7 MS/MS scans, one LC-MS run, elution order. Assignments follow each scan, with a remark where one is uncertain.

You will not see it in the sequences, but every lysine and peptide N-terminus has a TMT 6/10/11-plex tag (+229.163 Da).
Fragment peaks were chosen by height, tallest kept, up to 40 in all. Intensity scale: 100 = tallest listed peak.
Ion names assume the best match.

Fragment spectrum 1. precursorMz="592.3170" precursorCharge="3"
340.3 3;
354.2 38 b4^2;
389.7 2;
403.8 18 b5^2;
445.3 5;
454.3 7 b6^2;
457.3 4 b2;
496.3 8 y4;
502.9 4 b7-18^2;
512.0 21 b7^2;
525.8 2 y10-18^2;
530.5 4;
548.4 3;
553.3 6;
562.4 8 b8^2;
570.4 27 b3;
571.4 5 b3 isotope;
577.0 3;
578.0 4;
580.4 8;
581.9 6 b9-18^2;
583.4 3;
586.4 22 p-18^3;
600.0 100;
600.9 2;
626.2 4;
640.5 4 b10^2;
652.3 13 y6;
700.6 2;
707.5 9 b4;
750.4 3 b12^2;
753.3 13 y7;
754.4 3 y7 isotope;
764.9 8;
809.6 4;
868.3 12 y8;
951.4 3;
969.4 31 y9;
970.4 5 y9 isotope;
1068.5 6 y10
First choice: NLLHVTDTGVGM(+31.99)TR - 85%
Share of listed intensity explained: 62%
Cleavages seen: 9 of 13
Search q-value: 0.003
Order not shown by the fragments: N1-L2, G9-V10, G11-M12, T13-R14

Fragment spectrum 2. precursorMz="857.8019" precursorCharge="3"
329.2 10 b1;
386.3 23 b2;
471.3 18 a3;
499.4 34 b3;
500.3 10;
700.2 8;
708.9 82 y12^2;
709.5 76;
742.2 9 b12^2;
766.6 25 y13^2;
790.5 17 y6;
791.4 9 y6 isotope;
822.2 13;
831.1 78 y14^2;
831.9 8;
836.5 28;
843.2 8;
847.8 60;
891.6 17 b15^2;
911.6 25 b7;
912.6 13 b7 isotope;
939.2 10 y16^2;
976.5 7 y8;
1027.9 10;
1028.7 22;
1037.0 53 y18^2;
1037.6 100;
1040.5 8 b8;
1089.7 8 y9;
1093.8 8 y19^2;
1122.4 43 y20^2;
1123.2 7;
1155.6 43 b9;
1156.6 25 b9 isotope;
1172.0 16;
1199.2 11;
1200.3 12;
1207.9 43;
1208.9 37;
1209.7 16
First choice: VGIPVTDEN(+0.98)GNRLGESANAAK - 98%
Share of listed intensity explained: 54%
Cleavages seen: 10 of 20
Order not shown by the fragments: P4-V5, T6-D7, G10-R12, G14-E15, S16-K21

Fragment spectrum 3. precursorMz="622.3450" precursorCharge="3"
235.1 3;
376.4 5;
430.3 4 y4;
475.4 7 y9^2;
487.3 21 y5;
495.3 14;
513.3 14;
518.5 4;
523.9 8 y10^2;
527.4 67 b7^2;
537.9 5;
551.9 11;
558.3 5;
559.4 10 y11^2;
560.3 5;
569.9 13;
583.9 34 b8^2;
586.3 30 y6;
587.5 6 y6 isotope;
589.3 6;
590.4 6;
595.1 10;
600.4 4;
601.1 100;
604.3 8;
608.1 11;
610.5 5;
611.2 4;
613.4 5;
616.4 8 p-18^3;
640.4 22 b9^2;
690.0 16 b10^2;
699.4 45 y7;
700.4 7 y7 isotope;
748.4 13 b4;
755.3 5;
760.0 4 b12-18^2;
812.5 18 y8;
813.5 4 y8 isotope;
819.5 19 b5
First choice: LQ(+0.98)M(+15.99)EAPHIIVGTPGR - 95%
Share of listed intensity explained: 59%
Cleavages seen: 8 of 14
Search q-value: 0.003
Order not shown by the fragments: L1-E4, T12-R15

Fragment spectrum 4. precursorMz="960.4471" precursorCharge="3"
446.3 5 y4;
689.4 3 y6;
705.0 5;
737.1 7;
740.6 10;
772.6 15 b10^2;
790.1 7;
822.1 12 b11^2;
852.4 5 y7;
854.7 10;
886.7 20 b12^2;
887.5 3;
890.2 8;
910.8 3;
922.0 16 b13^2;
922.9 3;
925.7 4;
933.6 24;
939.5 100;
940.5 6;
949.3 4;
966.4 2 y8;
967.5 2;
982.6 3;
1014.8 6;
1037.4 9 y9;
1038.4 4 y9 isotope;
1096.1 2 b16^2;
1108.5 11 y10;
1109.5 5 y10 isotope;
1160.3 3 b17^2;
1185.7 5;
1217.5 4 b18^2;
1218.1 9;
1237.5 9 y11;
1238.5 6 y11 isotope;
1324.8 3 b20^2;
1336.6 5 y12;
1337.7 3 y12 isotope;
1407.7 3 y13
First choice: QM(+15.99)REM(+31.99)EENFAVEAANYQDTIGR - 85%
Share of listed intensity explained: 40%
Cleavages seen: 11 of 21
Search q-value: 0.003
Order not shown by the fragments: Q1-F9, T19-I20, G21-R22

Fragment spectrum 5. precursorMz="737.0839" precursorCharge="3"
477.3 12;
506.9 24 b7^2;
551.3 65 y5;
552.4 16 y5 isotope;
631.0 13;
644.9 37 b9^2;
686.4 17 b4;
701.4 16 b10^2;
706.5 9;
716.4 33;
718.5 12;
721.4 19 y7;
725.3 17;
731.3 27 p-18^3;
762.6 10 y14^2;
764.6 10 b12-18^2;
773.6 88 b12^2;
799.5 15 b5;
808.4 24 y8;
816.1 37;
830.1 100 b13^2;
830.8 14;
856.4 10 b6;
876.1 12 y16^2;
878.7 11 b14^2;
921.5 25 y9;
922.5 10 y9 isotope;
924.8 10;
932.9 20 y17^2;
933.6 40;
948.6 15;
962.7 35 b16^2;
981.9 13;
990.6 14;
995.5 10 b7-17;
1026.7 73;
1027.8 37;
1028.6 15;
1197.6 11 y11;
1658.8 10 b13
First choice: DNNLLGRFELSGIPPAPR(+14.02) - 85%
Share of listed intensity explained: 63%
Cleavages seen: 13 of 17
Order not shown by the fragments: N3-L4, F8-E9, P15-A16, P17-R18

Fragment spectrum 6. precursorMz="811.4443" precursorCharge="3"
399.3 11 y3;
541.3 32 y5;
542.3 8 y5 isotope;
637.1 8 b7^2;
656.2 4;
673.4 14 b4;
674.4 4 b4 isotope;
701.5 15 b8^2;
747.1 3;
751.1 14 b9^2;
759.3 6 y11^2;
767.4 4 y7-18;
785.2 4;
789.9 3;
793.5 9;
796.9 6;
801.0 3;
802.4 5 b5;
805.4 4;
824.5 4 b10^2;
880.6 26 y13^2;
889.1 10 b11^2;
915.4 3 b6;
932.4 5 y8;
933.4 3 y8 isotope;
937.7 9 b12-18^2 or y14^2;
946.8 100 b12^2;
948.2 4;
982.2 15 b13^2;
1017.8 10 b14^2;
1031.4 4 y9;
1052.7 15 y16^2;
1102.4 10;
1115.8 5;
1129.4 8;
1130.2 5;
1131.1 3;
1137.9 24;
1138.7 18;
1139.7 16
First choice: VTQDELKEVFEDAAE(-18.01)IR - 85%
Share of listed intensity explained: 72%
Cleavages seen: 12 of 16
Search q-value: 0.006
Order not shown by the fragments: T2-D4, E15-R17

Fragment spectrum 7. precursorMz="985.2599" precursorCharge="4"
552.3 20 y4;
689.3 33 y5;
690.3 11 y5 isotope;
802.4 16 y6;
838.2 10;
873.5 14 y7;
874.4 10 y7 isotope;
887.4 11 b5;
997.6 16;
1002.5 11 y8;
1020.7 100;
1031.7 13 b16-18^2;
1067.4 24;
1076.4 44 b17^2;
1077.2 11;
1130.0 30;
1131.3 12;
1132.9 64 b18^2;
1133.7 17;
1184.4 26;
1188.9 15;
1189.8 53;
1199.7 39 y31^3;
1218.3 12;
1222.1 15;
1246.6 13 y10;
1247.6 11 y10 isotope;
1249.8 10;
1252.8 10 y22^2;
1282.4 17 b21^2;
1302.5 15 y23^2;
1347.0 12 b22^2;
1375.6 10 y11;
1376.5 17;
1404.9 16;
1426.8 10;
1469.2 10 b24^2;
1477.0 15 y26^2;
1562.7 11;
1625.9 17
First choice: IPNFWVTTFVN(-17.03)HPQVSALLGEEDEEALHYLTR - 35%; else IPNFWVTTFVNHPQ(-17.03)VSALLGEEDEEALHYLTR - 35%
The site of the modification is ambiguous.

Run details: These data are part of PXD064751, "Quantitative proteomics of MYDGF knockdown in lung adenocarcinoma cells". Biological source: Homo sapiens. The sample was digested using trypsin. Instrument: Orbitrap Fusion Lumos, CID. Fragments were measured at unit resolution, so match them within 0.5 m/z.